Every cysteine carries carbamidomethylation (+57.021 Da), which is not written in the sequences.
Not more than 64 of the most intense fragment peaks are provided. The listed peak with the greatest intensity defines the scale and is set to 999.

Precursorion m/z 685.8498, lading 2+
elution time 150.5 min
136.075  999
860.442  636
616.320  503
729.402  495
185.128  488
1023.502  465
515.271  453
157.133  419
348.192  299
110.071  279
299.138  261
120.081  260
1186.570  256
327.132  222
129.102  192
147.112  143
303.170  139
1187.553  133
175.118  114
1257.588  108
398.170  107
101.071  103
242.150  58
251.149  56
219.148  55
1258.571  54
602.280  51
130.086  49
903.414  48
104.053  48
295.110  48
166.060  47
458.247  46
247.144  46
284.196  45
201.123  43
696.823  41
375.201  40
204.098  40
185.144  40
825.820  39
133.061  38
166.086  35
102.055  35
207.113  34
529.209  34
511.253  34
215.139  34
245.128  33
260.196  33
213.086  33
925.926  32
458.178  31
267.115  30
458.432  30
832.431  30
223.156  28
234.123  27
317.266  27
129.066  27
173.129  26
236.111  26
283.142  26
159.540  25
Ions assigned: 175.118 y1 | 458.247 y3 | 515.271 y4 | 616.320 y5 | 729.402 y6 | 860.442 y7 | 1023.502 y8 | 1186.570 y9 | 1257.588 y10 | 185.128 b2 | 348.192 b3 | 511.253 b4 | 157.133 a2 | 215.139 IT internal | 267.115 YM-CO internal | 295.110 YM internal | 299.138 YY-CO internal | 327.132 YY internal | 398.170 AYY internal | 529.209 AYYM internal | 104.053 immonium M | 136.075 immonium Y
Candidate: IAYYMITGPWR [99%]
Modifications: none | Elemental formula: C66H95N15O15S | Precursor mass error: -0.2 ppm | Taxon: Homo sapiens | Measured neutral mass: 1369.685 Da

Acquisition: Source organism: Homo sapiens. Experimental condition: strain: K562; treatment: none (nuclear proteome); extract: nuclear extract, FASP digest; method: label-free, SAX fractionation; fraction: SAX pH 5. Acquired with HCD fragmentation.